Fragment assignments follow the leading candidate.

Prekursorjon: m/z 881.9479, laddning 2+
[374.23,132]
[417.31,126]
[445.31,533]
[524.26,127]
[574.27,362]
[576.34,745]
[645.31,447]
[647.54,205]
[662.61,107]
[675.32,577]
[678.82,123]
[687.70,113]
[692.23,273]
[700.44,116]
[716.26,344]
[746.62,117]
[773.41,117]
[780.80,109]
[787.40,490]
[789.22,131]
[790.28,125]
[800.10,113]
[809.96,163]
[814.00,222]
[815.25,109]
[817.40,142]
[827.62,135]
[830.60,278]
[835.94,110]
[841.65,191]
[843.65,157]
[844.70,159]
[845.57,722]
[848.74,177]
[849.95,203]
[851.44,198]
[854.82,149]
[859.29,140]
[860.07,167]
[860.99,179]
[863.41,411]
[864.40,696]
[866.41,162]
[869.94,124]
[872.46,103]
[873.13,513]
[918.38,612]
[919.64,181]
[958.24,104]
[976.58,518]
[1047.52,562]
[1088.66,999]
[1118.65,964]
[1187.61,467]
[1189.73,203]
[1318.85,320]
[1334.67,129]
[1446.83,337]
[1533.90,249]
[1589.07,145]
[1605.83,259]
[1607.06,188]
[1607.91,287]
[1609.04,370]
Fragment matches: 574.27 y8, 645.31 y9, 716.26 y10, 787.40 y11, 918.38 y12, 1088.66 y13, 1187.61 y14, 1318.85 y15, 1446.83 y17, 374.23 b2, 445.31 b3, 576.34 b4, 675.32 b5, 845.57 b6, 976.58 b7, 1047.52 b8, 1118.65 b9, 1189.73 b10, 827.62 b6-H2O, 417.31 a3, 873.13 prec-H2O++
Top candidate: [TMT6plex]-SGAMVK[Acetyl]MAAAGGGGGGGR
Match confidence: 99%
Close rivals: none
Mods: a TMT 6/10/11-plex tag on the N-terminus and acetylation on K6
Molecular formula: C68[13C]4H124N23[15N]O23S2
Precursor mass error: -0.3 ppm
Explained intensity: 56%
Bonds covered: 10 of 17
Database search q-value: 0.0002
From protein: Heterogeneous nuclear ribonucleoprotein L (HNRNPL, P14866)
Taxon: Homo sapiens
Neutral mass: 1761.881 Da
Order taken from the database: G11-R18

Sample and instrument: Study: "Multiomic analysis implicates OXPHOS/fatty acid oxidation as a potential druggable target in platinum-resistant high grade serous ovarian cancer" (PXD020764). The sample was taken from Homo sapiens. Experimental condition: material: cells; health: high grade serous ovarian cancer; extract: acetyl-lysine peptide enrichment (acetylome); multiplexed conditions: cell line pairs (platinum-sensitive and resistant), carboplatin 8 h, 24 h or vehicle, plus bridge channel. The digest was prepared with trypsin. Instrument: Orbitrap Fusion (fragmentation by CID). Fragment m/z values are accurate only to about 0.5.